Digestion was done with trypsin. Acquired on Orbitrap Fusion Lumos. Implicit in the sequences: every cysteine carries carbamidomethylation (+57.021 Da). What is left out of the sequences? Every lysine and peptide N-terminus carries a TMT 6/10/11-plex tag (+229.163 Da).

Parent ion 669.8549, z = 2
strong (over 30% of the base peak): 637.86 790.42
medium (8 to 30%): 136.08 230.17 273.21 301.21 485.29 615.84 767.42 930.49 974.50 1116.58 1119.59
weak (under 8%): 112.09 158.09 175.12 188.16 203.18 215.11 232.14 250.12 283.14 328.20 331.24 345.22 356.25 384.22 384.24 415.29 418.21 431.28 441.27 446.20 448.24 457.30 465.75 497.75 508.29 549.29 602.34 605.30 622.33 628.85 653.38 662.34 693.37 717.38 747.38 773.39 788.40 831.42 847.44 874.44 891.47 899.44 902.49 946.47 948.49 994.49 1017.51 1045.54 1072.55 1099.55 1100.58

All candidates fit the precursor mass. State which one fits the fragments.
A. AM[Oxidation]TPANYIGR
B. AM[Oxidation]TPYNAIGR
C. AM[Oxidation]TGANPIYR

The peptide is AM[Oxidation]TPANYIGR (A). The counts of b and y ions that match are 14 for A, 10 for B and 6 for C.

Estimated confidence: confident, 99%
Peak annotations: 637.86 = precursor-CH4SO^2, 790.42 = y(7), 230.17 = whole tag, 767.42 = b(6)-CH4SO, 273.21 = a(1), 485.29 = b(3)-CH4SO, 974.50 = y(9)-CH4SO, 301.21 = b(1), 930.49 = b(7)-CH4SO, 136.08 = Y immonium, 175.12 = y(1), 891.47 = y(8), 831.42 = b(6), 653.38 = b(5)-CH4SO, 283.14 = PAN internal, 384.24 = b(2)-CH4SO, 446.20 = PANY internal, 549.29 = b(3), 874.44 = y(8)-NH3, 508.29 = y(4), 215.11 = y(2)-NH3, 773.39 = y(7)-NH3, 232.14 = y(2), 158.09 = y(1)-NH3, 605.30 = y(5)-NH3, 994.49 = b(7), 693.37 = y(6), 622.33 = y(5), 717.38 = b(5), 345.22 = y(3), 112.09 = R-NH3 immonium, 328.20 = y(3)-NH3, 448.24 = b(2)